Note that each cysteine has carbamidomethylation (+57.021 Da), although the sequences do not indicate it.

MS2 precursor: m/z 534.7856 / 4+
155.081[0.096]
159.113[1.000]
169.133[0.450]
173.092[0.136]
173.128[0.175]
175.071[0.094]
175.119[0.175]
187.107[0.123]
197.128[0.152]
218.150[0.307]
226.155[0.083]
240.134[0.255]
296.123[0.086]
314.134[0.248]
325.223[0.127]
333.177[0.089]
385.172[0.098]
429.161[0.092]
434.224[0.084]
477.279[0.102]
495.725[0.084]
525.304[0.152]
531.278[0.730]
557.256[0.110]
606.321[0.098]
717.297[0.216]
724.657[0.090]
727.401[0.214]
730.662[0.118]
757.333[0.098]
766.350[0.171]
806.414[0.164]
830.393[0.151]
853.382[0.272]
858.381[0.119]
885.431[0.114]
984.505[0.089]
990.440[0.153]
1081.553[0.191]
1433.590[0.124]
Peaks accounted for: 173.092 a2, 218.150 y2, 296.123 internal PTD-H2O, 314.134 internal PTD, 325.223 internal KPV, 333.177 y3, 385.172 internal PTDA, 429.161 internal PTDD, 434.224 y4, 525.304 b5, 531.278 y5, 557.256 internal PTDDK, 727.401 y7, 806.414 y15^2, 1081.553 b10
Possible identities:
* AEKPVPTDDKAEKPVPTDAK	strong
Precursor mass error: +1.1 ppm
Intensity explained: 38%
Bonds covered: 7 of 19
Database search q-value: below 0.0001
From protein: Uncharacterized protein (LOC101111693, A0AC11DWU9)
Neutral mass: 2135.113 Da
Order not fixed by the main ion series: A1-V5, P6-K10, A11-K13, P14-V15, A19-K20

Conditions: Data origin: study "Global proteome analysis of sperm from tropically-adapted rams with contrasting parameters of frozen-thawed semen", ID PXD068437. The sample was prepared from Ovis aries. Sample details: strain: hair sheep. The proteins had been digested by trypsin. The spectra were recorded on Q Exactive Plus.